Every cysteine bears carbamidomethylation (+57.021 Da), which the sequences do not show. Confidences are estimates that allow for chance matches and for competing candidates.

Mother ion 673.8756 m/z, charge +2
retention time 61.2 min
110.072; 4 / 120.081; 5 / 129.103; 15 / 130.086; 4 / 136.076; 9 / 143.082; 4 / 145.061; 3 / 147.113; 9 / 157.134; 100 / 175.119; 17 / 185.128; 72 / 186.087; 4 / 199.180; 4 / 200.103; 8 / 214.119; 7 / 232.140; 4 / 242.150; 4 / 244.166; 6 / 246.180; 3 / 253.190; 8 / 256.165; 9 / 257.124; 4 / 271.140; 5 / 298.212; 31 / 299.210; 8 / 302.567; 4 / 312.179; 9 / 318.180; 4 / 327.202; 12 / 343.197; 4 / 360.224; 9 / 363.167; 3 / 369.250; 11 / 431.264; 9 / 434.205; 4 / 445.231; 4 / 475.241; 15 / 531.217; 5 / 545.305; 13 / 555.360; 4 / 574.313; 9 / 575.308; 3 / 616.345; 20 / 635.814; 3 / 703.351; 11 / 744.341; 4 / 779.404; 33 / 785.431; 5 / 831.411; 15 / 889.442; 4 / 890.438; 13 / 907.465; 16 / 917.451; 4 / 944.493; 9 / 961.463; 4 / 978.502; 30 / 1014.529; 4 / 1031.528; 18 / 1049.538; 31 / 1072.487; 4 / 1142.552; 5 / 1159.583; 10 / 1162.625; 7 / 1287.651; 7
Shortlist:
1. ALIAAQYANANVK (prob. 99%)
Formula: C60H99N17O18
Calculated monoisotopic mass: 1345.7354 Da
Mass error: +0.9 ppm
Intensity explained: 67%
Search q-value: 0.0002
Source protein: Elongation factor 1-gamma (GEV33_012805, A0A8J6H906)
Position in protein: 18-30
Organism: Tenebrio molitor
Observed mass: 1345.737 Da
Stretches of unproven order: A1-L2
Peak identities: [(157.134, "a2"), (185.128, "b2"), (779.404, "y7"), (1049.538, "y10"), (298.212, "b3"), (978.502, "y9"), (616.345, "y6"), (907.465, "y8"), (129.103, "y1-H2O"), (890.438, "y8-NH3"), (545.305, "y5"), (369.250, "b4"), (431.264, "y4"), (360.224, "y3"), (147.113, "y1"), (256.165, "internal IAA"), (136.076, "imm Y"), (200.103, "internal AQ"), (214.119, "internal NV"), (1162.625, "y11"), (271.140, "internal AAQ"), (257.124, "internal ANA"), (143.082, "internal AA"), (186.087, "internal AN"), (130.086, "y1-NH3"), (434.205, "internal AAQY"), (343.197, "y3-NH3"), (246.180, "y2"), (363.167, "internal AQY")]
Probable second peptide in the scan: AIGSGSEGAQQSLQEVYHR (3+), giving y1 175.119, b3 242.150, y2 312.179, y3 475.241, y4 574.313, y5 703.351, y6 831.411, y7 944.493, y8 1031.528, y9 1159.583, y10 1287.651

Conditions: organism=Tenebrio molitor. The sample: material: ovary; time: 1 days post-eclosion. Digest: trypsin. Spectra were recorded on Q Exactive HF using HCD fragmentation.